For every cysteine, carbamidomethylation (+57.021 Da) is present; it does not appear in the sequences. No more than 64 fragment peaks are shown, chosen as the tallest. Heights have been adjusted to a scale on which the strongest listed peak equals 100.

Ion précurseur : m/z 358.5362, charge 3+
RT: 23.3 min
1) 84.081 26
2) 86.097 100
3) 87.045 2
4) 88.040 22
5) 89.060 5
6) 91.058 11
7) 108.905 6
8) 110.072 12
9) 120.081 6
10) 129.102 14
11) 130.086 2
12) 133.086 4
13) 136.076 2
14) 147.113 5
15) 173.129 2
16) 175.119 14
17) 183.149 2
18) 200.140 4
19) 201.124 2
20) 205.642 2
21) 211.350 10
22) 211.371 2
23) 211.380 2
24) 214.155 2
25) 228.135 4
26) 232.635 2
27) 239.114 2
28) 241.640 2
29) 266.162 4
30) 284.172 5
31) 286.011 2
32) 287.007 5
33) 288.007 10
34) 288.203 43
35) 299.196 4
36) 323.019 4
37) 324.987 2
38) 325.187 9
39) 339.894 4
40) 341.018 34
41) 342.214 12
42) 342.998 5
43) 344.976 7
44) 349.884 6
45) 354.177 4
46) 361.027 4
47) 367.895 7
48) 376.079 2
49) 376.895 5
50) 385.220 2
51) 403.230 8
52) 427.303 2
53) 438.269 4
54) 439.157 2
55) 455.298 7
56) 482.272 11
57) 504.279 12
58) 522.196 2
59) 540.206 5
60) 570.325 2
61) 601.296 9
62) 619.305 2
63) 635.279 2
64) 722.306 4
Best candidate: KVNIDTDIR (very strong, 99%)
Mods: none
Monoisotopic mass: 1072.5877 Da
Precursor error: -0.8 ppm
Explained intensity: 54%
Bond coverage: 6 of 8
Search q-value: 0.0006
Marked peaks: L/I immonium 86.097, y2 288.203, K-NH3 immonium 84.081, D immonium 88.040, y1 175.119, b3 342.214, y4 504.279, b3-NH3 325.187, y5-H2O 601.296, y3 403.230, b4 455.298, b4-NH3 438.269, NI internal 228.135, NI-CO internal 200.140, b5 570.325, y5 619.305, y3-H2O 385.220, a4 427.303

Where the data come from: Organism(s): Cupriavidus necator H16. The study asks how the chemolithoautotroph Cupriavidus necator H16 allocates its proteome across growth conditions. Cells were grown in chemostats limited by fructose, formate, succinate or ammonium, with the dilution (growth) rate raised stepwise from 0.05 to 0.25 per hour. Steady-state proteomes were quantified label-free and used to constrain a resource balance analysis model. Experimental condition: strain: H16 (DSM 428); genome: GCA_000009285.2; material: whole cells; setting: chemostat steady state; medium: minimal medium, ammonium limitation (fructose carbon source); dilution rate: 0.25 per hour. Digestion of the proteins employed trypsin. Run on Q Exactive HF, fragmented with HCD.